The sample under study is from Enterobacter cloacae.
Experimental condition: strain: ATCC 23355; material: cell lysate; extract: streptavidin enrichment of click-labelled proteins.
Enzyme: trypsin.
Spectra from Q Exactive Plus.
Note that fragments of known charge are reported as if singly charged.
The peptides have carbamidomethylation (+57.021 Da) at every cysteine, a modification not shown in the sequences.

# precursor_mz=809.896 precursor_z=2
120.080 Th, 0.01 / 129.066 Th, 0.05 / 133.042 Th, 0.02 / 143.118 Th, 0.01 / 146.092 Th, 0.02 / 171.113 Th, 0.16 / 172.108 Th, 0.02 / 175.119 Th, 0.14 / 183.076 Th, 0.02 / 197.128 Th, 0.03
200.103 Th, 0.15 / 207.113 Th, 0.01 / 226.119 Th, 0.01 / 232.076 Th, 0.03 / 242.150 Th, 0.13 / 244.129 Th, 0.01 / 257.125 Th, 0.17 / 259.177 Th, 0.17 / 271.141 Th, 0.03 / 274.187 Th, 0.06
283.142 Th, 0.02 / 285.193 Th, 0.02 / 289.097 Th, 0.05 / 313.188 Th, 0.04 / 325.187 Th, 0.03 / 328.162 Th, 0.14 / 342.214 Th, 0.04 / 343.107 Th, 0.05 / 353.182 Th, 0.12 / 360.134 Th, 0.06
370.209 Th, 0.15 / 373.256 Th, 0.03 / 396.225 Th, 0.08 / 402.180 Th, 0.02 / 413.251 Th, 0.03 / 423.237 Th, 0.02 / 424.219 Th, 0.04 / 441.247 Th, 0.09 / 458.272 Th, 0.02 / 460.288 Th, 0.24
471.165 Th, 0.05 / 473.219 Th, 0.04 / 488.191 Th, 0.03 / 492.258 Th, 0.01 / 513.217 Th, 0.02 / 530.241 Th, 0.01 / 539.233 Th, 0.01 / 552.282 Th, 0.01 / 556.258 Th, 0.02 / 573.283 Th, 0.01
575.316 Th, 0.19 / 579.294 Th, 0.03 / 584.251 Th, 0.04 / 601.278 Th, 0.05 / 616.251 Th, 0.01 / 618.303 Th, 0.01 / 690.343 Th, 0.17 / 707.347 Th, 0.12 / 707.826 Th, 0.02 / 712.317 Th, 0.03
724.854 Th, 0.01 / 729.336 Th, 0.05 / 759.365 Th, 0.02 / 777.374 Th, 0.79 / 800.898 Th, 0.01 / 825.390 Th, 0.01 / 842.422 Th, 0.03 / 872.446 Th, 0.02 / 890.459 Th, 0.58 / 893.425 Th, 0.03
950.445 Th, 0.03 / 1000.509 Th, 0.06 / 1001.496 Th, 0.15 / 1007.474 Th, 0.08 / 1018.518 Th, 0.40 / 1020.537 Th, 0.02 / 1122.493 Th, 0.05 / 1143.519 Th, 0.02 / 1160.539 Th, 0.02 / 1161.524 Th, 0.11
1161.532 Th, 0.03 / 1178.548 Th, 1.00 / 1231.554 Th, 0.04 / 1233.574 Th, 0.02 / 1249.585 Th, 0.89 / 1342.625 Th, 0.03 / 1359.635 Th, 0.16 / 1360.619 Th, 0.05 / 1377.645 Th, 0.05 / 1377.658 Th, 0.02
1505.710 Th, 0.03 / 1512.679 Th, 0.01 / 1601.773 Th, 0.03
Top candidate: LGAQACQLSDDSVVR
Match confidence: 0.99
Mods: only the fixed ones
Molecular formula: C65H111N21O25S
Monoisotopic mass: 1617.7781 Da
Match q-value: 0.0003
Measured neutral mass: 1617.777 Da
Order taken from the database: none
Fragment assignments: 129.07 int GA, 133.04 imm. C(cam), 143.12 a2, 171.11 b2, 172.11 int AQ-CO, 175.12 y1, 200.10 int AQ, 232.08 int AC, 242.15 b3, 257.13 int GAQ, 271.14 int AQA, 274.19 y2, 289.10 int CQ, 328.16 int GAQA, 342.21 a4, 353.18 b4-NH3, 360.13 int QAC, 370.21 b4, 373.26 y3, 402.18 int CQL, 413.25 a5, 423.24 b5-H2O, 424.22 b5-NH3, 441.25 b5, 460.29 y4, 473.22 int ACQL, 488.19 int QACQ, 573.28 a6, 575.32 y5, 584.25 b6-NH3, 601.28 b6, 690.34 y6, 729.34 b7, 759.37 y7-H2O, 777.37 y7, 800.90 prec-H2O^2, 825.39 b8-NH3, 842.42 b8, 872.45 y8-H2O, 890.46 y8, 1000.51 y9-H2O, 1001.50 y9-NH3, 1018.52 y9, 1160.54 y10-H2O, 1161.52 y10-NH3, 1178.55 y10, 1249.59 y11, 1359.64 y12-H2O, 1360.62 y12-NH3, 1377.65 y12, 1505.71 y14